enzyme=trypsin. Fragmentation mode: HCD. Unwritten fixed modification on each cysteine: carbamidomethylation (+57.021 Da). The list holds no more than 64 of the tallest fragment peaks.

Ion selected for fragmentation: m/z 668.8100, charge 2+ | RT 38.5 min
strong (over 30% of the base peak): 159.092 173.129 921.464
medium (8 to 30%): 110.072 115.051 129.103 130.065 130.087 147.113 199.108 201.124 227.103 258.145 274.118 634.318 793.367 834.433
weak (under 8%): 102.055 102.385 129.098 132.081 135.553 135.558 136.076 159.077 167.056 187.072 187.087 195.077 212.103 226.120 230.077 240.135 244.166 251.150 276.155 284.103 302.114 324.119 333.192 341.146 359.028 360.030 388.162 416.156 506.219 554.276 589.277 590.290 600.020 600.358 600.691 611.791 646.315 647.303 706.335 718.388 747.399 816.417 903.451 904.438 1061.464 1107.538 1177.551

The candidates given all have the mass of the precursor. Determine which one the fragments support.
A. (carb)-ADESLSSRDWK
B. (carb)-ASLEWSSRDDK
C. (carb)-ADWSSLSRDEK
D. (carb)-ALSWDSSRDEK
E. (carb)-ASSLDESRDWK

(carb)-ADWSSLSRDEK, candidate C. Matching b and y ions: 7 for A, 3 for B, 13 for C, 6 for D and 4 for E.

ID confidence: probable
What each peak is: [(102.055, "E immonium"), (115.051, "b(1)"), (129.103, "y(1)-H2O"), (130.087, "y(1)-NH3"), (147.113, "y(1)"), (159.092, "W immonium"), (173.129, "int(SL-CO)"), (201.124, "int(SL)"), (230.077, "b(2)"), (258.145, "y(2)-H2O"), (274.118, "int(WS)"), (276.155, "y(2)"), (302.114, "int(DW)"), (388.162, "a(3)"), (416.156, "b(3)"), (554.276, "y(9)++"), (611.791, "y(10)++"), (634.318, "y(5)"), (747.399, "y(6)"), (816.417, "y(7)-H2O"), (834.433, "y(7)"), (903.451, "y(8)-H2O"), (904.438, "y(8)-NH3"), (921.464, "y(8)"), (1061.464, "b(9)"), (1107.538, "y(9)")]